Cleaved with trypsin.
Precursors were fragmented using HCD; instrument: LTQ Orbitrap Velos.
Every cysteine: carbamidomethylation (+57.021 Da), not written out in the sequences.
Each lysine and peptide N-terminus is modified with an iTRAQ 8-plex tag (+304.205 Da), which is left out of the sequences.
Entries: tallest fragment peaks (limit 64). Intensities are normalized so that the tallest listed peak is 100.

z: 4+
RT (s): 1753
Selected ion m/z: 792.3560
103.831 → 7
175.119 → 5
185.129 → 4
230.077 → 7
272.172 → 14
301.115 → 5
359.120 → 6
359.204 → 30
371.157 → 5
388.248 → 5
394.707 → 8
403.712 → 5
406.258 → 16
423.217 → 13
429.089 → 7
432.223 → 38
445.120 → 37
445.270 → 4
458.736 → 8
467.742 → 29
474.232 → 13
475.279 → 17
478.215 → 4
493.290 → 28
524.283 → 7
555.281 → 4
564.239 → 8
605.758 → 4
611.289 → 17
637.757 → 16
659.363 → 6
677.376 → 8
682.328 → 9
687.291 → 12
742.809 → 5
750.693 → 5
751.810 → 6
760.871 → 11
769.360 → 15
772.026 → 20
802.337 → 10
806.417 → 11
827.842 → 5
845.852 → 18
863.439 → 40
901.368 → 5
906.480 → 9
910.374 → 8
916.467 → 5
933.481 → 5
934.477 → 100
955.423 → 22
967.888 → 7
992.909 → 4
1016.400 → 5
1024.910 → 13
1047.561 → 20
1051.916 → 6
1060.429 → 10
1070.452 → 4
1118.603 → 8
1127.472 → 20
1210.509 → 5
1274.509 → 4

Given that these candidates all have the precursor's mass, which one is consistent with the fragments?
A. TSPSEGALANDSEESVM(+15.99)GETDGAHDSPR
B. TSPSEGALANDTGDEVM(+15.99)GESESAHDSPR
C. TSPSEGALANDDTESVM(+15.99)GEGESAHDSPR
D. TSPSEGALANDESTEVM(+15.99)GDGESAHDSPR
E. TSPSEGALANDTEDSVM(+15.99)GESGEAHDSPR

The answer is D. Matched fragment ions of the b and y series: 21 for A, 19 for B, 22 for C, 30 for D and 20 for E.

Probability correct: 0.99
Identified fragments:
* 175.119 = y1
* 185.129 = int AL
* 230.077 = int ND
* 272.172 = y2
* 301.115 = int AND
* 359.120 = int NDE
* 359.204 = y3
* 371.157 = int PSEG
* 406.258 = b1
* 474.232 = y4
* 475.279 = b2-H2O
* 478.215 = y9²⁺
* 493.290 = b2
* 555.281 = int PSEGAL
* 564.239 = y11²⁺
* 605.758 = y12-CH4SO²⁺
* 611.289 = y5
* 637.757 = y12²⁺
* 659.363 = b4-H2O
* 677.376 = b4
* 682.328 = y6
* 687.291 = y13²⁺
* 742.809 = y14-H2O²⁺
* 751.810 = y14²⁺
* 769.360 = y7
* 802.337 = y15²⁺
* 806.417 = b5
* 845.852 = y16²⁺
* 863.439 = b6
* 901.368 = y17-H2O²⁺
* 906.480 = a7
* 910.374 = y17²⁺
* 916.467 = b7-H2O
* 934.477 = b7
* 955.423 = y9
* 967.888 = y18²⁺
* 992.909 = y19-CH4SO²⁺
* 1016.400 = y19-NH3²⁺
* 1024.910 = y19²⁺
* 1047.561 = b8
* 1051.916 = y20-NH3²⁺
* 1060.429 = y20²⁺
* 1070.452 = y10
* 1118.603 = b9
* 1127.472 = y11
* 1210.509 = y12-CH4SO
* 1274.509 = y12